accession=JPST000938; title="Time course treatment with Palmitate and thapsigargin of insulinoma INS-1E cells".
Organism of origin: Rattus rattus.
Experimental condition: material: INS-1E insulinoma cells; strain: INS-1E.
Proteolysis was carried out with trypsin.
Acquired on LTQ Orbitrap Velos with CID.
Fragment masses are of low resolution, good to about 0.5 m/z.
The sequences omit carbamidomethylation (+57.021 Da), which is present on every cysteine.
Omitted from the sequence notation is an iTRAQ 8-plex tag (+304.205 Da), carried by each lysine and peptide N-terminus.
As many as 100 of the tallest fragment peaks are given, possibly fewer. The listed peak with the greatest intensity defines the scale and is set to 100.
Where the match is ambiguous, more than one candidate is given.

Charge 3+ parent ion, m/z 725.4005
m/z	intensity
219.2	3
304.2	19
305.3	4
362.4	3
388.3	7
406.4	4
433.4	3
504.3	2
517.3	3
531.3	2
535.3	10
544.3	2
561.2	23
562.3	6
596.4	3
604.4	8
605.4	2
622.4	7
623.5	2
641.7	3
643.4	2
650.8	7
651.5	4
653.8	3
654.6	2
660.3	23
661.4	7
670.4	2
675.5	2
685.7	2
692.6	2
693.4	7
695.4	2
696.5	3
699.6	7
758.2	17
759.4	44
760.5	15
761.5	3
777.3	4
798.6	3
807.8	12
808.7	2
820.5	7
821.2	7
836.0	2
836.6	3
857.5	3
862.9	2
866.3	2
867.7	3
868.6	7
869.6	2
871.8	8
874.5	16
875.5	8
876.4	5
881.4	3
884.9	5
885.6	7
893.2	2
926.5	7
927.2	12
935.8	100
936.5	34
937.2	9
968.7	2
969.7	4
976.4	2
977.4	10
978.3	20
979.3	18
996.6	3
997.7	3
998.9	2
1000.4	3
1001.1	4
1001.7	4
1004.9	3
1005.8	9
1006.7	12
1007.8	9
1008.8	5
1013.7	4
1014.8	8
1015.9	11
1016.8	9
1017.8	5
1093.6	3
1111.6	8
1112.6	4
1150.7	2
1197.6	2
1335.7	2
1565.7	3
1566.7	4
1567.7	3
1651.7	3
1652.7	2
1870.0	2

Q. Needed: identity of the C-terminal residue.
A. Residue: arginine (R).

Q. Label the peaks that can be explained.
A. 304.2 is y2, 406.4 is b1, 433.4 is y3, 504.3 is y4, 517.3 is b2-H2O, 535.3 is b2, 544.3 is y5-NH3, 561.2 is y5, 562.3 is y5 13C, 604.4 is b3-H2O, 605.4 is b3-H2O 13C, 622.4 is b3, 623.5 is b3 13C, 643.4 is y6-NH3, 660.3 is y6, 661.4 is y6 13C, 693.4 is a4, 758.2 is b8^2+, 759.4 is y7, 760.5 is y7 13C, 807.8 is b9^2+, 820.5 is y12^2+, 836.0 is b10^2+, 868.6 is b5, 869.6 is b5 13C, 871.8 is b11^2+, 874.5 is y8, 875.5 is y8 13C, 884.9 is y13^2+, 927.2 is b12-H2O^2+, 935.8 is b12^2+

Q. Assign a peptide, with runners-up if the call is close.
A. TESVFKDVVGAEER
Probability correct: 99%

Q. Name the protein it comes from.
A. NADH:ubiquinone oxidoreductase subunit V3 (Ndufv3, G3V644, Rattus norvegicus), residues 52 to 65.

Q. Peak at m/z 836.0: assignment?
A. Peak at m/z 836.0, assigned b10^2+: the first 10 residues (TESVFKDVVG), charge 2+.